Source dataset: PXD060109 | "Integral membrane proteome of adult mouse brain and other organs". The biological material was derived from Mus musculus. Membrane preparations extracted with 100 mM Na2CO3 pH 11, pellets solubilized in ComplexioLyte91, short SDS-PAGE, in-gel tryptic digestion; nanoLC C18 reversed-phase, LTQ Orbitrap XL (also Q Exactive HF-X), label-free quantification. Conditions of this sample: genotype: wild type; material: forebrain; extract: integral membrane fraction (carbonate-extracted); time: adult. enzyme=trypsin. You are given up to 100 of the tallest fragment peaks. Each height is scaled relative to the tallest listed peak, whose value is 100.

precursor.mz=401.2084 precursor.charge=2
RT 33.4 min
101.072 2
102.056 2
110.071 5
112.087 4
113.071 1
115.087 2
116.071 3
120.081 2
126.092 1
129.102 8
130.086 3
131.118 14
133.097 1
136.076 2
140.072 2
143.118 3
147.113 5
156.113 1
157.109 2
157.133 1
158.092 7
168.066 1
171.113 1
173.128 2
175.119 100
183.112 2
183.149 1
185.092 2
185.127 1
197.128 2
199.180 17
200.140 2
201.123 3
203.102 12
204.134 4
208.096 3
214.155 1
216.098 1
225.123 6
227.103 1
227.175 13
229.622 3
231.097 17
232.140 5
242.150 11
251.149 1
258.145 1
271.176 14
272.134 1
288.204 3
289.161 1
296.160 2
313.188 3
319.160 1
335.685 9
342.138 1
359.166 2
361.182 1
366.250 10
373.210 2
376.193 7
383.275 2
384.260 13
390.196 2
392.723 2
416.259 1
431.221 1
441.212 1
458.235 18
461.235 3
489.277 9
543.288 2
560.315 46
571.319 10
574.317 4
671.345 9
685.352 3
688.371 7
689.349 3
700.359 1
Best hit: TELPEGR, probability 99%
Chemical formula: C33H56N10O13
Calculated mass: 800.4028 Da
Mass error: -0.7 ppm
Matched intensity: 38%
Bonds covered: 6 of 6
Interpreted peaks: 102.056: imm(E), 112.087: imm(R-NH3), 157.109: y1-H2O, 158.092: y1-NH3, 175.119: y1, 203.102: a2, 229.622: y4^2, 231.097: b2, 232.140: y2, 361.182: y3, 441.212: y4-NH3, 458.235: y4, 571.319: y5, 700.359: y6